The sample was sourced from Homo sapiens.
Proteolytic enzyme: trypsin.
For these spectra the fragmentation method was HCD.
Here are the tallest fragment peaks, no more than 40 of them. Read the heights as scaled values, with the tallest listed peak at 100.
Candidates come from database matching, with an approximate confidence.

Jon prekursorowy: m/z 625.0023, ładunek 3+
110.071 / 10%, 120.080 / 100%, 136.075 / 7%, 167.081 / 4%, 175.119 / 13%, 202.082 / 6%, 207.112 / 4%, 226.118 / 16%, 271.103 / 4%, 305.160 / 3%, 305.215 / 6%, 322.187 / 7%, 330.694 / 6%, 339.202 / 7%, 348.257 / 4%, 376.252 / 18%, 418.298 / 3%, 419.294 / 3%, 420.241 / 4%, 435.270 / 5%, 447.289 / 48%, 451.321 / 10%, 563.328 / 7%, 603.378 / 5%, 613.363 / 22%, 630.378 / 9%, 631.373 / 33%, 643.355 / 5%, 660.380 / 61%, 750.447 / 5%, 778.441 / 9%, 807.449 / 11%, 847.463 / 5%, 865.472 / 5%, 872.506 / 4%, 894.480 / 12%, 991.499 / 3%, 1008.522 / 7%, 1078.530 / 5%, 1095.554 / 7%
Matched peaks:
ion	m/z
imm F	120.080
y1	175.119
SN internal	202.082
PQ internal	226.118
y2-NH3	305.160
whole tag	305.215
y2	322.187
y5++	330.694
PQI internal	339.202
a1	348.257
b1	376.252
a2	419.294
y3	435.270
b2	447.289
y4	563.328
a4	603.378
b4-H2O	613.363
b4	631.373
y5-NH3	643.355
y5	660.380
a5	750.447
b5	778.441
y6	807.449
b6-H2O	847.463
b6	865.472
y7	894.480
y8-NH3	991.499
y8	1008.522
y9-NH3	1078.530
y9	1095.554
Potential peptides:
#1 [TMTpro]-AAPSFSNSFPQIFR (99%)
Elemental formula: C81[13C]7H130N20[15N]2O23; Theoretical neutral mass: 1871.9855 Da; Precursor error: -0.2 ppm; Share of listed intensity explained: 88%; Backbone bonds with an ion: 12 of 13; From protein: Tryptophan--tRNA ligase, cytoplasmic (WARS1, P23381); Taxon: Homo sapiens; Observed mass: 1871.985 Da